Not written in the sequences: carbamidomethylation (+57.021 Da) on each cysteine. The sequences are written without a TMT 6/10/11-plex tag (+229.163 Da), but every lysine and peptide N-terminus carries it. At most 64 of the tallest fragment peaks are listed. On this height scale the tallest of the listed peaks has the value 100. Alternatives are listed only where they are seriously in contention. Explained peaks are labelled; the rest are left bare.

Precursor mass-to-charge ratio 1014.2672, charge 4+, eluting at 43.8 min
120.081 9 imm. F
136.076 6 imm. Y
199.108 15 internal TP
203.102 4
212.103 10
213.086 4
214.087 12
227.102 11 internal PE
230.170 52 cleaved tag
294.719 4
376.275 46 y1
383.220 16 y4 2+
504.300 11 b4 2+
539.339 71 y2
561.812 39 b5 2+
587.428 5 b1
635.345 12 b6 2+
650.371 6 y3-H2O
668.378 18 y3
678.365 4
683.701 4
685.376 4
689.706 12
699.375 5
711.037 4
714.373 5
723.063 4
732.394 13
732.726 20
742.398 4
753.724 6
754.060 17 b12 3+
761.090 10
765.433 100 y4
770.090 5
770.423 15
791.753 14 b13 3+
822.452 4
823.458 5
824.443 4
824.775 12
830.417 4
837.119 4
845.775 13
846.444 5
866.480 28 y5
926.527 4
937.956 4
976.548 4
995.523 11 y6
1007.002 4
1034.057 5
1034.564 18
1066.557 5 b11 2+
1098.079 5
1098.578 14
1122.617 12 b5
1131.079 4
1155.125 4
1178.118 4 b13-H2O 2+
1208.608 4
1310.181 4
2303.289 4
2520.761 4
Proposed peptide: KYQEDFENM[+15.9949]KDQIYFM[+15.9949]QTETPEYK, 99%
Mods: oxidation on M9 and oxidation on M16
Molecular formula: C171[13C]16H281N35[15N]4O56S2
Calculated mass: 4053.0199 Da
Mass error: +4.9 ppm
Explained intensity: 64%
Bonds covered: 13 of 23
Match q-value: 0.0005
Residues whose order the peaks leave open: Y2-E4, E7-D11, Y14-T18

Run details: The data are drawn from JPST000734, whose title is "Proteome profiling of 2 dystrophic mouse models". organism=Mus musculus. Sample details: strain: C57BL/6 background; material: tibialis anterior muscle; health: mixed: healthy and Duchenne muscular dystrophy models; multiplexed genotypes: wild type, mdx, mdx52 (3 mice each); fraction: IEF fraction 52. Protein cleavage by trypsin. Mass spectrometer: Q Exactive. Fragmentation method: HCD.